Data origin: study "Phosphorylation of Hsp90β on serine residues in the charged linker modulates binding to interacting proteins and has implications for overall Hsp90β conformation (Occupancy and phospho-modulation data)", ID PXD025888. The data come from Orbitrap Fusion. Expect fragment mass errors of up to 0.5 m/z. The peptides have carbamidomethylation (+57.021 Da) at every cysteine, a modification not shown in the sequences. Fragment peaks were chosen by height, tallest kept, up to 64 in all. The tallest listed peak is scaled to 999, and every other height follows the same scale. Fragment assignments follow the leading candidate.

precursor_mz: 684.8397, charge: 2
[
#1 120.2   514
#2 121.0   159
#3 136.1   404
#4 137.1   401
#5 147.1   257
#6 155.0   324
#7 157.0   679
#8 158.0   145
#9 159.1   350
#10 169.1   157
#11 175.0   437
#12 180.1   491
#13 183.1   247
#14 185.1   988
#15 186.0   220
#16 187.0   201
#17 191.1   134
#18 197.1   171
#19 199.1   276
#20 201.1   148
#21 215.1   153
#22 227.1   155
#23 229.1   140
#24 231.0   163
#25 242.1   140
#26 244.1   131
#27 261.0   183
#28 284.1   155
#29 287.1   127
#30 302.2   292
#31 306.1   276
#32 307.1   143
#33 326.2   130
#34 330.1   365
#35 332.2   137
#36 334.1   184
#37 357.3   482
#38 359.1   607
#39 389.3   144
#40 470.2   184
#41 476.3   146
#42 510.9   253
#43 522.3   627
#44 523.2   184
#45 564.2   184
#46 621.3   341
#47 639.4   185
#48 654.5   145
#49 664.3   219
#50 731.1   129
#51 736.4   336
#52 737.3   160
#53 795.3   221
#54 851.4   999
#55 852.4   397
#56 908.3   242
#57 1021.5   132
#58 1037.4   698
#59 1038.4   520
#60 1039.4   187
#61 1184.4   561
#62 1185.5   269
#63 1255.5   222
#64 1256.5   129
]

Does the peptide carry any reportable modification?
Reportable modification: yes; a heavy SILAC label on K11.

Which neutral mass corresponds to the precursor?
Multiplying (m/z − 1.00728) by 2 gives a neutral mass of 1367.665 Da.

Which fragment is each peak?
y1: 155.0
y2: 302.2
y3: 359.1
y4: 522.3
y5: 621.3
y6: 736.4
y7: 851.4
y8: 1037.4
y9: 1184.4
y10: 1255.5
b2: 185.1
b3: 332.2
y2-H2O: 284.1
a2: 157.0
immonium F: 120.2
immonium Y: 136.1
immonium W: 159.1
y4 M+1: 523.2
y6 M+1: 737.3
y7 M+1: 852.4
y8 M+1: 1038.4
y9 M+1: 1185.5
y10 M+1: 1256.5

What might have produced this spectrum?
IAFWDDVYGFK(+8.01)
Reliability: 99%
Could also be: -